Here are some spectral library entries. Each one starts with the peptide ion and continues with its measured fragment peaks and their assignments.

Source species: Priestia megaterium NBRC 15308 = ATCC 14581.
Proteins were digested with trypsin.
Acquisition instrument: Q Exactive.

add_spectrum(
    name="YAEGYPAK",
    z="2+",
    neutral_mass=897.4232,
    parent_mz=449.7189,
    ions={67.502: 2, 69.071: 1, 70.066: (10, "Imm-P"), 72.081: 26, 73.047: 10, 74.047: 1, 74.060: 1, 75.044: 3, 84.045: (6, "Imm-E-H2O"), 84.081: (12, "Imm-K-NH3"), 86.097: 18, 91.054: 2, 102.055: (2, "Imm-E"), 104.053: 1, 110.072: 4, 119.049: 6, 120.081: 6, 129.102: (20, "y1-H2O"), 130.086: (7, "y1-NH3"), 136.076: (100, "Imm-Y"), 141.102: (1, "internal PA-CO"), 147.113: (6, "y1"), 149.045: 2, 151.041: 3, 155.081: 1, 157.097: 1, 162.091: 3, 164.071: 1, 167.055: 1, 169.052: 1, 169.097: (1, "internal PA"), 185.165: 4, 187.107: 1, 197.128: 1, 200.140: (2, "y2-H2O"), 207.113: (38, "a2"), 216.133: 1, 218.150: (2, "y2"), 235.106: (6, "b2"), 315.202: (9, "y3"), 328.985: 1, 343.015: 1, 345.014: 2, 361.028: 3, 362.027: 3, 363.023: 9}
)
Confidence: 0.95